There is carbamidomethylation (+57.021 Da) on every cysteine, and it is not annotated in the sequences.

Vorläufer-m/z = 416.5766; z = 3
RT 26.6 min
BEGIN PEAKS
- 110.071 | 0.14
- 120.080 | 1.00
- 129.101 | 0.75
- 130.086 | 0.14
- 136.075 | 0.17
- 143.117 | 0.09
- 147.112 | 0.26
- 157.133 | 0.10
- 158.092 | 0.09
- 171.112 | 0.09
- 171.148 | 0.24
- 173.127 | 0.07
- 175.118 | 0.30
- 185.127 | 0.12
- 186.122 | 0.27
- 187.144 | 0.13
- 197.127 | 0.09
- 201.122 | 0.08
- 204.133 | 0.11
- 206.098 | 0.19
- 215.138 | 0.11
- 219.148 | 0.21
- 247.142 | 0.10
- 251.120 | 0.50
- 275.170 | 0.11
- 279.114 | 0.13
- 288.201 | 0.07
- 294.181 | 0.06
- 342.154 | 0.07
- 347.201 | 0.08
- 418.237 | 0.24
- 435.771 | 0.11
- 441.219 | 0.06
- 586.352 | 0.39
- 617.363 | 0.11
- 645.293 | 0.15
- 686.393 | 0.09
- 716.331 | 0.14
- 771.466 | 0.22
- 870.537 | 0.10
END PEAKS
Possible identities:
  MFVVGKPTIAGK (very strong)
Modifications: none
Formula: C58H98N14O14S
Theoretical neutral mass: 1246.7108 Da
Precursor error: -2.2 ppm
Explained intensity: 66%
Cleavages seen: 7 of 11
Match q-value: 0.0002
Neutral mass: 1246.708 Da
Stretches of unproven order: M1-F2, G5-K6, P7-I9
Marked peaks: 120.080 [immonium F] | 129.101 [y1-H2O] | 251.120 [a2] | 586.352 [y6] | 186.122 [y2-H2O] | 147.112 [y1] | 771.466 [y8] | 219.148 [internal-FV-CO] | 130.086 [y1-NH3] | 187.144 [internal-TI-CO] | 279.114 [b2] | 185.127 [internal-IA] | 435.771 [y9^2] | 215.138 [internal-TI] | 275.170 [y3] | 204.133 [y2] | 870.537 [y9] | 247.142 [internal-FV] | 157.133 [internal-IA-CO] | 197.127 [internal-TI-H2O]

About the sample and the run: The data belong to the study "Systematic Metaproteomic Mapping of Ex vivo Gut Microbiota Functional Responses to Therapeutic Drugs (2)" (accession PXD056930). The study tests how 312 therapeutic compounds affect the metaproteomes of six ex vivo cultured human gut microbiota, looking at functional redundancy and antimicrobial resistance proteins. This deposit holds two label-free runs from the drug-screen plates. Cleaved with trypsin. Mass spectrometer Orbitrap Exploris 480, fragmentation HCD.